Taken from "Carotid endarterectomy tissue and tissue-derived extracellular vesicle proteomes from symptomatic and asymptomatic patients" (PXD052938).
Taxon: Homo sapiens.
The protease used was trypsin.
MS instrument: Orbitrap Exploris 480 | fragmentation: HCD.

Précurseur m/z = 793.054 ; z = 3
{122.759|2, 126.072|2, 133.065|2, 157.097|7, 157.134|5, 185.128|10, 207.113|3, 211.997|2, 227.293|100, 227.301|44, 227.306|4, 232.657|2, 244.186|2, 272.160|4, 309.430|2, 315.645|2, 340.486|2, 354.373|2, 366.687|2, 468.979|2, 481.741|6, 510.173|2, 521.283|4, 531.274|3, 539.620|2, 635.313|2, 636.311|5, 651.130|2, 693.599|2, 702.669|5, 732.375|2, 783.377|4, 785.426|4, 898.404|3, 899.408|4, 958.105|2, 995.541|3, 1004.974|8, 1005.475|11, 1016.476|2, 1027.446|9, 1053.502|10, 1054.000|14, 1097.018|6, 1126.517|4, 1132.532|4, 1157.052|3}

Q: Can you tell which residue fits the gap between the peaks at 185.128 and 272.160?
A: With a residue mass of 87.032, serine (S) matches the gap of 87.032.

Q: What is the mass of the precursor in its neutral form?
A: Result 2376.140 Da; calc: (m/z − 1.00728) × 3.

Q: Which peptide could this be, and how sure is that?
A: IASPPAETHVFTVEDFDAFQR
Estimated probability: 99%
Alternatives: none close

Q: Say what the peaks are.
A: 521.283 = y4, 636.311 = y5, 783.377 = y6, 898.404 = y7, 1027.446 = y8, 1126.517 = y9, 1004.974 = y17^2, 1053.502 = y18^2, 702.669 = y18^3, 1097.018 = y19^2, 1132.532 = y20^2, 185.128 = b2, 272.160 = b3, 157.134 = a2, 635.313 = PAETHV internal, 1005.475 = y17^2+i, 1054.000 = y18^2+i